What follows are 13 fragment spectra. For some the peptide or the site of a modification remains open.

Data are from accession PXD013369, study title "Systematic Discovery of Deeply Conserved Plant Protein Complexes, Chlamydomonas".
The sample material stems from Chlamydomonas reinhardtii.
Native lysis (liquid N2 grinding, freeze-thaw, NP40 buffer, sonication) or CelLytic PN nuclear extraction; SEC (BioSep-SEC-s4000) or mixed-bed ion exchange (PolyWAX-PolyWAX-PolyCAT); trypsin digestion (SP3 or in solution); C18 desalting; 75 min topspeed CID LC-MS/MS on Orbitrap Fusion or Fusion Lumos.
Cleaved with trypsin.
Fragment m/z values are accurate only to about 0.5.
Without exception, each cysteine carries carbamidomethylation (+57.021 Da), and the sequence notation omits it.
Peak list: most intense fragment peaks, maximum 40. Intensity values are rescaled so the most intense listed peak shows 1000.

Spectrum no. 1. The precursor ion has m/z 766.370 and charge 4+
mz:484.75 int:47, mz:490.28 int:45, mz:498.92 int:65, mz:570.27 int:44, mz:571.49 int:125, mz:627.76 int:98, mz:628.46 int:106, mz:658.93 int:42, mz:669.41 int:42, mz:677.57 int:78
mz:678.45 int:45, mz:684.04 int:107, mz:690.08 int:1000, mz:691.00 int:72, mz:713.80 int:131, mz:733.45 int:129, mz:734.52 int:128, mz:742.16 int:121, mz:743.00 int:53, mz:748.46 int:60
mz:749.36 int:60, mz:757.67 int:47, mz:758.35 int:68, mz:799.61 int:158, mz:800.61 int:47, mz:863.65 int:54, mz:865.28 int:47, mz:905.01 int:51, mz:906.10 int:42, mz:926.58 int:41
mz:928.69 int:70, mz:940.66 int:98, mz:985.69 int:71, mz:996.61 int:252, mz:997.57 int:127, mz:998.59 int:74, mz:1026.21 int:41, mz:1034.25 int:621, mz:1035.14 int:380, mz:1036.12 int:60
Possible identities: {"LMQLHGNMAPDEQDEVLRPQQQGNSAR": "90%"}
Identified fragments:
m/z 571.49: y10²⁺
m/z 627.76: y11²⁺
m/z 690.08: y18³⁺
m/z 733.45: b13²⁺
m/z 742.16: y13²⁺
m/z 799.61: y14²⁺
m/z 863.65: y15²⁺
m/z 996.61: b9
m/z 997.57: b9 isotope
m/z 1034.25: y18²⁺

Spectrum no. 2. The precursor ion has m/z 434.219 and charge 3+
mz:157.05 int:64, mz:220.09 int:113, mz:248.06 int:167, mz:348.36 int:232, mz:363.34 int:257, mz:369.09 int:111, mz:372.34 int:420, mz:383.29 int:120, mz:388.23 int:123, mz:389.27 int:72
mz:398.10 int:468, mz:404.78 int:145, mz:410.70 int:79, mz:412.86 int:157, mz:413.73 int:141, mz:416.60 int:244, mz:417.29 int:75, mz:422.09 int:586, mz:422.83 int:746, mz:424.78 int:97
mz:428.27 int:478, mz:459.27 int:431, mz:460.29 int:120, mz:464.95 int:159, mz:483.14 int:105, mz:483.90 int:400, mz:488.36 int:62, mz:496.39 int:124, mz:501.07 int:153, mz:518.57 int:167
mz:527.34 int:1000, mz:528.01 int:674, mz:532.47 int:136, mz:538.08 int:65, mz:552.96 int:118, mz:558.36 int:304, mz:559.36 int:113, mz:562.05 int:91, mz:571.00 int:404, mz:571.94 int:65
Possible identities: {"CSSSALHVAVNR": "99%"}
Identified fragments:
m/z 157.05: y1-H2O
m/z 220.09: a2
m/z 248.06: b2
m/z 348.36: y6²⁺
m/z 363.34: b7-H2O²⁺
m/z 372.34: b7²⁺
m/z 388.23: y3
m/z 404.78: y7²⁺
m/z 412.86: b8-H2O²⁺
m/z 422.09: b4
m/z 428.27: precursor-H2O³⁺
m/z 459.27: y4
m/z 460.29: y4 isotope
m/z 483.90: y9²⁺
m/z 527.34: y10²⁺
m/z 558.36: y5
m/z 559.36: y5 isotope
m/z 571.00: y11²⁺

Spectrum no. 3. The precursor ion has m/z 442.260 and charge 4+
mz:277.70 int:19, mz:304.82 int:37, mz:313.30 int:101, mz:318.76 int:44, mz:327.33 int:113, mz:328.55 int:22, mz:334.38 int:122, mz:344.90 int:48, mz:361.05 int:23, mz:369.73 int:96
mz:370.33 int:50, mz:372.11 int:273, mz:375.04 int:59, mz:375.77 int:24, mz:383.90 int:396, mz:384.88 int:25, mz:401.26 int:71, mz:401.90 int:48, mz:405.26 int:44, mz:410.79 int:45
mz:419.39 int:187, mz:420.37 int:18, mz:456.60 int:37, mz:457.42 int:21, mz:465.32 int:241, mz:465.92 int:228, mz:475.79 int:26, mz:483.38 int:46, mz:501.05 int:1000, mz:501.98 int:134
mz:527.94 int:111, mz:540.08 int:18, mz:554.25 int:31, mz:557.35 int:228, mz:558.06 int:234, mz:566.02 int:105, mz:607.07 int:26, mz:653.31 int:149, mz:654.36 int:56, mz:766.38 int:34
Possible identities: {"ANRPDVLAQLPFLRR": "99%"}
Identified fragments:
m/z 313.30: y2-H2O
m/z 327.33: b6²⁺
m/z 334.38: y8³⁺
m/z 372.11: y9³⁺
m/z 383.90: b7²⁺
m/z 419.39: b8²⁺
m/z 465.32: y7²⁺
m/z 483.38: b9²⁺
m/z 501.05: y8²⁺
m/z 527.94: y13³⁺
m/z 554.25: b5
m/z 557.35: y9²⁺
m/z 566.02: y14³⁺
m/z 607.07: y10²⁺
m/z 653.31: b6
m/z 654.36: b6 isotope
m/z 766.38: b7

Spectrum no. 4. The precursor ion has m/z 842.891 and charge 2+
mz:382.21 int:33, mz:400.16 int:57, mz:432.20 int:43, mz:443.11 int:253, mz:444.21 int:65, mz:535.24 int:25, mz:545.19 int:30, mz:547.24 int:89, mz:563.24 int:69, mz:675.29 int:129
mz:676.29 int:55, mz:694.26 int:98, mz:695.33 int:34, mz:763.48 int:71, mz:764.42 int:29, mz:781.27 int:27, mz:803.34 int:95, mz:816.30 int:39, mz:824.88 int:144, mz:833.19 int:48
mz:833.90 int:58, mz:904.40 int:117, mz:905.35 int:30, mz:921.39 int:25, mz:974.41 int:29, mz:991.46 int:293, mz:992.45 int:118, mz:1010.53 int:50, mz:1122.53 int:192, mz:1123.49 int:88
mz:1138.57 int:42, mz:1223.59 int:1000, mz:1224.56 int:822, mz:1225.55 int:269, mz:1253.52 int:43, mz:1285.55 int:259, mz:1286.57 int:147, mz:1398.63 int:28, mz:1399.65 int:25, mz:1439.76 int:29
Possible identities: {"ASGAIYMSTQQDWAR": "99%"}
Identified fragments:
m/z 382.21: b5-H2O
m/z 400.16: b5
m/z 432.20: y3
m/z 535.24: a6
m/z 545.19: b6-H2O
m/z 547.24: y4
m/z 563.24: b6
m/z 675.29: y5
m/z 694.26: b7
m/z 695.33: b7 isotope
m/z 781.27: b8
m/z 803.34: y6
m/z 833.90: precursor-H2O²⁺
m/z 904.40: y7
m/z 905.35: y7 isotope
m/z 974.41: y8-NH3
m/z 991.46: y8
m/z 1010.53: b10
m/z 1122.53: y9
m/z 1123.49: y9 isotope
m/z 1138.57: b11
m/z 1253.52: b12
m/z 1285.55: y10
m/z 1286.57: y10 isotope
m/z 1398.63: y11
m/z 1399.65: y11 isotope
m/z 1439.76: b13

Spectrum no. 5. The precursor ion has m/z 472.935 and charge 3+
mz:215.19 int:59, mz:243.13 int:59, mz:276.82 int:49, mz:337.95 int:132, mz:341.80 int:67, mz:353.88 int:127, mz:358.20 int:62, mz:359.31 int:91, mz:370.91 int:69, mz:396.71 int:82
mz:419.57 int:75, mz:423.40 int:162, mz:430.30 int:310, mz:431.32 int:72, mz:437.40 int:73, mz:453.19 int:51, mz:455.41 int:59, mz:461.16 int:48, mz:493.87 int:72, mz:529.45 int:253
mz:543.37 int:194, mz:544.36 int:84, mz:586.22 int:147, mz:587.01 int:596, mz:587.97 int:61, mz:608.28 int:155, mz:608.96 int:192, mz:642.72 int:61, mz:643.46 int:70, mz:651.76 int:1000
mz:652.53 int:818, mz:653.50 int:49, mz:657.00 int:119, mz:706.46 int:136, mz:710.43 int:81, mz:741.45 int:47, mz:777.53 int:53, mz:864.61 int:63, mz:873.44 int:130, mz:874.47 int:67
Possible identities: {"ISDHVSAYLAIVK with an M+1 precursor": "90%"}
Identified fragments:
m/z 276.82: b5²⁺
m/z 353.88: y6²⁺
m/z 359.31: y3
m/z 430.30: y4
m/z 431.32: y4 isotope
m/z 437.40: b8²⁺
m/z 453.19: b4
m/z 493.87: b9²⁺
m/z 529.45: b10²⁺
m/z 543.37: y5
m/z 544.36: y5 isotope
m/z 586.22: b11²⁺
m/z 608.28: y11²⁺
m/z 651.76: y12²⁺
m/z 706.46: y6
m/z 710.43: b7
m/z 777.53: y7
m/z 864.61: y8
m/z 873.44: b8
m/z 874.47: b8 isotope

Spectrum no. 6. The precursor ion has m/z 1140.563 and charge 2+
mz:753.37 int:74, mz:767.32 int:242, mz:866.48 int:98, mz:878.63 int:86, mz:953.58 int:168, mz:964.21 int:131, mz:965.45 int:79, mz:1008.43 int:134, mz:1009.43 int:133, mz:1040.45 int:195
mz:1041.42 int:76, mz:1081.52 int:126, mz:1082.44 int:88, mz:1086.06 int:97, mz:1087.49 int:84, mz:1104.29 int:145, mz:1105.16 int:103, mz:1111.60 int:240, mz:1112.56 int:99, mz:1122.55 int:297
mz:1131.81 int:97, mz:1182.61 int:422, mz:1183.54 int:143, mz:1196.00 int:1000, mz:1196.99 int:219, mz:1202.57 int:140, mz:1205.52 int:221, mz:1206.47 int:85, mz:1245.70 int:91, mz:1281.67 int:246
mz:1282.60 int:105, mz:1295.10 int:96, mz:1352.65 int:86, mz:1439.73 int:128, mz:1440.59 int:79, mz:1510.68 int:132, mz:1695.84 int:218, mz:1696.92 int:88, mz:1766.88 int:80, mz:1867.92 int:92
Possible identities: {"QNGITAGGAASAVAASSVTSEQFR": "99%"}
Identified fragments:
m/z 753.37: b9-NH3
m/z 767.32: y6
m/z 866.48: y7
m/z 953.58: y8
m/z 1040.45: y9
m/z 1041.42: y9 isotope
m/z 1081.52: b13-NH3
m/z 1082.44: b13-NH3 isotope
m/z 1111.60: y10
m/z 1112.56: y10 isotope
m/z 1131.81: precursor-H2O²⁺
m/z 1182.61: y11
m/z 1183.54: y11 isotope
m/z 1281.67: y12
m/z 1282.60: y12 isotope
m/z 1352.65: y13
m/z 1439.73: y14
m/z 1440.59: y14 isotope
m/z 1510.68: y15
m/z 1695.84: y18
m/z 1696.92: y18 isotope
m/z 1766.88: y19
m/z 1867.92: y20

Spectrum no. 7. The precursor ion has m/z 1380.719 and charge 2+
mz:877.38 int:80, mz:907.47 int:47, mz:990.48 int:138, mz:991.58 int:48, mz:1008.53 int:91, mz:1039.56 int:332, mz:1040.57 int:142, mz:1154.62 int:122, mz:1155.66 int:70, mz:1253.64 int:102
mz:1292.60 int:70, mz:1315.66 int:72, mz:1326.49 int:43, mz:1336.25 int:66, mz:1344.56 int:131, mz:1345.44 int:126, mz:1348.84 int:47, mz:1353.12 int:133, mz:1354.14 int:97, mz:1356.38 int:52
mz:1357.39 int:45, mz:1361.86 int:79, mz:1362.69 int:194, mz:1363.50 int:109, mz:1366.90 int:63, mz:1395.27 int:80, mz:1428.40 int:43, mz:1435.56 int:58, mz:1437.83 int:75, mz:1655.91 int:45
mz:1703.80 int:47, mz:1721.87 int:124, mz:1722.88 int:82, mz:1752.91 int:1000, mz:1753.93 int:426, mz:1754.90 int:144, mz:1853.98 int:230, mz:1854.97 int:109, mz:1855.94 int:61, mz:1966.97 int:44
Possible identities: {"YPLADYALTPSMAIVDPQLVLNMPK": "90%"}
Identified fragments:
m/z 907.47: b8
m/z 990.48: b9-H2O
m/z 991.58: b9-H2O isotope
m/z 1008.53: b9
m/z 1039.56: y9
m/z 1040.57: y9 isotope
m/z 1154.62: y10
m/z 1155.66: y10 isotope
m/z 1253.64: y11
m/z 1348.84: y12-H2O
m/z 1366.90: y12
m/z 1437.83: y13
m/z 1655.91: y15
m/z 1703.80: b16-H2O
m/z 1721.87: b16
m/z 1722.88: b16 isotope
m/z 1752.91: y16
m/z 1753.93: y16 isotope
m/z 1853.98: y17
m/z 1854.97: y17 isotope
m/z 1966.97: y18

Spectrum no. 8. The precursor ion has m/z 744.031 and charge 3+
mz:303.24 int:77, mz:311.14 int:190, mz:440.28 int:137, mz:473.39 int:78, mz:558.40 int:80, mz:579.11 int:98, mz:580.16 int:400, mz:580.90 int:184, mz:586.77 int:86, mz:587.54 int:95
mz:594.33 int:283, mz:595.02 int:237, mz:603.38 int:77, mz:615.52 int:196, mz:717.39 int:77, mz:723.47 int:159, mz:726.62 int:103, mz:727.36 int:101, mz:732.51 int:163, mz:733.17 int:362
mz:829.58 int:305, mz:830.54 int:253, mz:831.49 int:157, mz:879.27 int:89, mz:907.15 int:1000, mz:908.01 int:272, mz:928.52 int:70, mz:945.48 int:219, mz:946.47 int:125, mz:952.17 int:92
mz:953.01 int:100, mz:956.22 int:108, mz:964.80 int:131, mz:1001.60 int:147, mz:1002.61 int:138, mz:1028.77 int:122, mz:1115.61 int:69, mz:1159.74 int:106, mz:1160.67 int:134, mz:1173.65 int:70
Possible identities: {"ARVPGIEYDNGLNNNYHQR": "99%"}
Identified fragments:
m/z 303.24: y2
m/z 440.28: y3
m/z 473.39: y7²⁺
m/z 558.40: y9²⁺ or b10²⁺
m/z 586.77: b11²⁺
m/z 594.33: b6
m/z 603.38: y4
m/z 615.52: y10²⁺
m/z 717.39: y5
m/z 723.47: b7
m/z 928.52: y7-NH3
m/z 945.48: y7
m/z 946.47: y7 isotope
m/z 964.80: b17²⁺
m/z 1001.60: b9
m/z 1028.77: b18²⁺

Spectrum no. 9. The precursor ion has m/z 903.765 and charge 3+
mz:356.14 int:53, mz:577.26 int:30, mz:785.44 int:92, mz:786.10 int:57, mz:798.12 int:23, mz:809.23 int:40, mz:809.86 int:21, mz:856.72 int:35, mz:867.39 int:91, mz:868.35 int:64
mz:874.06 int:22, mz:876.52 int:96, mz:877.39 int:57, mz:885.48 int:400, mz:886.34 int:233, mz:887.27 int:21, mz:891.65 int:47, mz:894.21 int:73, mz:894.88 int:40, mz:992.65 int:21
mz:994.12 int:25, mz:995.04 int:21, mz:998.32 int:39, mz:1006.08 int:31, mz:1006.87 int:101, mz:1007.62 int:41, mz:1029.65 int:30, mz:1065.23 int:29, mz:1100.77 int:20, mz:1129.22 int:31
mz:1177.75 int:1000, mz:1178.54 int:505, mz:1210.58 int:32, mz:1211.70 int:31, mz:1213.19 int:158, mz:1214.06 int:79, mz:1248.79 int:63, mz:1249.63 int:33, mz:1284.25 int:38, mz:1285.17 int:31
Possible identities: {"AAAAAPGAAAAAATGFDDDDDIFNFKPK": "90%"}
Identified fragments:
m/z 356.14: b5
m/z 876.52: y7-NH3
m/z 877.39: y7-NH3 isotope
m/z 994.12: y18²⁺
m/z 1029.65: y19²⁺
m/z 1065.23: y20²⁺
m/z 1100.77: y21²⁺
m/z 1129.22: y22²⁺
m/z 1177.75: y23²⁺
m/z 1213.19: y24²⁺
m/z 1248.79: y25²⁺
m/z 1284.25: y26²⁺

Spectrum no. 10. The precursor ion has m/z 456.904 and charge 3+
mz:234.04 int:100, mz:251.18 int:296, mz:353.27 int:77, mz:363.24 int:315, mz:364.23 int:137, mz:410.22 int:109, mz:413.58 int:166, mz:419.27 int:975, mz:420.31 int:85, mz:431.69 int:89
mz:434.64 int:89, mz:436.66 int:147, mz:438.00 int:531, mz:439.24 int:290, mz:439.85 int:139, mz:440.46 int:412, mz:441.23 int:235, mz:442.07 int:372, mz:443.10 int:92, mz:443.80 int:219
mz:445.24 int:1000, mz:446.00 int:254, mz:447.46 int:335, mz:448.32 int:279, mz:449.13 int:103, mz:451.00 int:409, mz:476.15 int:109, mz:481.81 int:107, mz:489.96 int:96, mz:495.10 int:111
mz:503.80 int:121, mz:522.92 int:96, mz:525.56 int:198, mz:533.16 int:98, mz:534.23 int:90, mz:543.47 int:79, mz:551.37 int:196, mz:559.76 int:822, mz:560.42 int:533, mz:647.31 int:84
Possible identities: {"LHNDKNNGISTR": "99%"}
Identified fragments:
m/z 251.18: b2
m/z 363.24: y3
m/z 445.24: y8²⁺
m/z 447.46: b8²⁺
m/z 451.00: precursor-H2O³⁺
m/z 476.15: y4
m/z 503.80: b9²⁺
m/z 533.16: y5
m/z 559.76: y10²⁺
m/z 647.31: y6

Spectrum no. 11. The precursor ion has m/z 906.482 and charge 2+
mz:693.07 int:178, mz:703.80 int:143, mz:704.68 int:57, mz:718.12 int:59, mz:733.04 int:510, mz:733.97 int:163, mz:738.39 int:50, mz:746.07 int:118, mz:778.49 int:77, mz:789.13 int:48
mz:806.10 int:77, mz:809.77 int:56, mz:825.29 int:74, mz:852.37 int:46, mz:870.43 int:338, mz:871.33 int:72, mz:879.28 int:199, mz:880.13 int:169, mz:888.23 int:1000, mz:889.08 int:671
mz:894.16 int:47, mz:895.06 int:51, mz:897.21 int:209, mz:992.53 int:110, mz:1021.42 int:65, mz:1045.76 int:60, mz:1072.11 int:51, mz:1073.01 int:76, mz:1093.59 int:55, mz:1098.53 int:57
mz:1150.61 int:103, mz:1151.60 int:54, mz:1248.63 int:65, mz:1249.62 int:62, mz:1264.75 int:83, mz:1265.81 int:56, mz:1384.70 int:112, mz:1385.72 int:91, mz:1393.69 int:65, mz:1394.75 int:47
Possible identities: {"FASIENGTLTYNVAIAK": "90%"}
Identified fragments:
m/z 778.49: y7
m/z 879.28: y8
m/z 897.21: precursor-H2O²⁺
m/z 992.53: y9
m/z 1093.59: y10
m/z 1150.61: y11
m/z 1151.60: y11 isotope
m/z 1264.75: y12
m/z 1265.81: y12 isotope

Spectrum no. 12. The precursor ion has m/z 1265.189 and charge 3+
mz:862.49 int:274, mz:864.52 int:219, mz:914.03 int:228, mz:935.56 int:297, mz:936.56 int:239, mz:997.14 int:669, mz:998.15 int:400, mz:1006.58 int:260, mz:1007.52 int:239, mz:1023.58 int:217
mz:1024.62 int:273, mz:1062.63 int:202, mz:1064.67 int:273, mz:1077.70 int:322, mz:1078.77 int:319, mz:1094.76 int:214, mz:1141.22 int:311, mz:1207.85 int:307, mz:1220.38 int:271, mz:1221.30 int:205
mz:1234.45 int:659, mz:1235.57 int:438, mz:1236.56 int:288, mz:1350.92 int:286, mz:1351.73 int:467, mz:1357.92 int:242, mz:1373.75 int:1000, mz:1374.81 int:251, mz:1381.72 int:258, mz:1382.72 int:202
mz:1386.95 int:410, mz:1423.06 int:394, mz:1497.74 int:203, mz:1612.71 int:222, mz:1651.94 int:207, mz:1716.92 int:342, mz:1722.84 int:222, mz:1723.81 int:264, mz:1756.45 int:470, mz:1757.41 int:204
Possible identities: {"QRPAAGSAAAAAAGEEEEAGEEEDDFGDDDDEAAAEAR": "60%"}
Identified fragments:
m/z 864.52: b10-NH3
m/z 935.56: y17²⁺ or b11-NH3
m/z 1006.58: b12-NH3
m/z 1023.58: b12
m/z 1062.63: y10
m/z 1094.76: b13
m/z 1234.45: y12
m/z 1235.57: y12 isotope
m/z 1350.92: y25²⁺
m/z 1381.72: y13 or a16

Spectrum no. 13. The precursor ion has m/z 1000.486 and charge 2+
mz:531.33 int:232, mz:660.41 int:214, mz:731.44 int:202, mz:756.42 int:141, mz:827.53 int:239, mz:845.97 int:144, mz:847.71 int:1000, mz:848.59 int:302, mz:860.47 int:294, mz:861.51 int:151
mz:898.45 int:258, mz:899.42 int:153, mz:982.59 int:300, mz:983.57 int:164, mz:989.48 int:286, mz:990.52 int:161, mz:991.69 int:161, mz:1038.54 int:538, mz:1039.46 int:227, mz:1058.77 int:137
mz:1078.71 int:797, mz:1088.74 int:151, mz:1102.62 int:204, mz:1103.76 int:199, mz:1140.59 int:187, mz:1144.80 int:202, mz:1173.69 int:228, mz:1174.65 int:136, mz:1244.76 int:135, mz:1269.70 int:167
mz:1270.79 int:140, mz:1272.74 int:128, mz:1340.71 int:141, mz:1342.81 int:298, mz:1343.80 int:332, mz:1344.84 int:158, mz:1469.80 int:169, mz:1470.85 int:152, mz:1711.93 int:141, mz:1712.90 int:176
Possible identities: {"AAAEAAAAEAALEEAEGGGAAAK": "90%"}
Identified fragments:
m/z 531.33: y7
m/z 660.41: y8
m/z 731.44: y9
m/z 756.42: b9
m/z 827.53: b10
m/z 860.47: y10
m/z 861.51: y10 isotope
m/z 898.45: b11
m/z 899.42: b11 isotope
m/z 989.48: y11
m/z 990.52: y11 isotope
m/z 1102.62: y12
m/z 1140.59: b13
m/z 1173.69: y13
m/z 1174.65: y13 isotope
m/z 1244.76: y14
m/z 1269.70: b14
m/z 1270.79: b14 isotope
m/z 1340.71: b15
m/z 1469.80: b16
m/z 1470.85: b16 isotope
m/z 1711.93: b20
m/z 1712.90: b20 isotope